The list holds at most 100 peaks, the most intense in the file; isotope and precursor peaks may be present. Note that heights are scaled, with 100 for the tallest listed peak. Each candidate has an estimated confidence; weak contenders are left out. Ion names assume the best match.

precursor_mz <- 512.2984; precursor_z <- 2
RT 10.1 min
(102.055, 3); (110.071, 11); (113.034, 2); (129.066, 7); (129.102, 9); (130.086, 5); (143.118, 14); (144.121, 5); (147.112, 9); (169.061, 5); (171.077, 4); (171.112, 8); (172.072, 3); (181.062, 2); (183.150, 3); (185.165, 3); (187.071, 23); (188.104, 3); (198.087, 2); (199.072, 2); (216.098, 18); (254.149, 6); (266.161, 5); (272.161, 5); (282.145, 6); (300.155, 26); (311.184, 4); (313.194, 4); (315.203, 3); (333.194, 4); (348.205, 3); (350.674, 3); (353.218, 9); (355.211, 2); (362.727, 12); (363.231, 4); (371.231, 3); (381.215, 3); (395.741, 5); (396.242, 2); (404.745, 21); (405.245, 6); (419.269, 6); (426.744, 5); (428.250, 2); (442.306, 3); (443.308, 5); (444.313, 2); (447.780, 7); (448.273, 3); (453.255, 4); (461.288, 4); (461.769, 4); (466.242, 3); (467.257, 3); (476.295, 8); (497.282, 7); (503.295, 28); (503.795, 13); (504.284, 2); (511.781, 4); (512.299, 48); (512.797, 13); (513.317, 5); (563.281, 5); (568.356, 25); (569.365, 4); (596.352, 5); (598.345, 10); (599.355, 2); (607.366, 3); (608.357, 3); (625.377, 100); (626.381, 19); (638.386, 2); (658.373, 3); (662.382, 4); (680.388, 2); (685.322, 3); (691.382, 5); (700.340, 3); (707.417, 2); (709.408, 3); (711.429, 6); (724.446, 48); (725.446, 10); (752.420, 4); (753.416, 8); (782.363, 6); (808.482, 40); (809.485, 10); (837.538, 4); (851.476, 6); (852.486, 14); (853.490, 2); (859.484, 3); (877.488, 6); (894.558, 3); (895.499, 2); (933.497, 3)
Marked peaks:
a1	102.06
y1-H2O	129.10
y1-NH3	130.09
GL-CO internal	143.12
y1	147.11
b2-H2O	169.06
GL internal	171.11
b2	187.07
VGP internal	254.15
a3	272.16
b3-H2O	282.15
b3	300.16
GPR internal	311.18
y6++	313.19
y3	315.20
y7++	362.73
y7++ 13C	363.23
b4-H2O	381.22
y8++	419.27
y9++	447.78
prec-H2O++	503.30
prec-H2O++ 13C	503.80
prec++	512.30
prec++ 13C	512.80
y5	568.36
y5 13C	569.37
y6-NH3	608.36
y6	625.38
y6 13C	626.38
b7-H2O	691.38
y7-NH3	707.42
y7	724.45
y7 13C	725.45
y8	837.54
b9-H2O	859.48
b9	877.49
y9	894.56
First choice: EGLVGPRPAK
Est. probability: 0.90
PTMs: none; Elemental formula: C45H78N14O13; Error: -4.9 ppm; Bonds covered: 7 of 9; Organism: Akkermansia muciniphila; Stretches of unproven order: P6-R7, P8-A9
Another precursor seems to contribute: TNPLHKWK [z=2] - b2 216.10, y2 333.19, y3 461.29, y4 598.35, y5 711.43, y6 808.48

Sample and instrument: The sample was taken from Akkermansia muciniphila ATCC BAA-835. Sample conditions: strain: MucT (ATCC BAA-835); material: cells; medium: basal medium; treatment: vehicle control; time: 12 h. The proteins were cleaved with trypsin. Mass spectrometer: Orbitrap Exploris 480. Fragmentation method: HCD.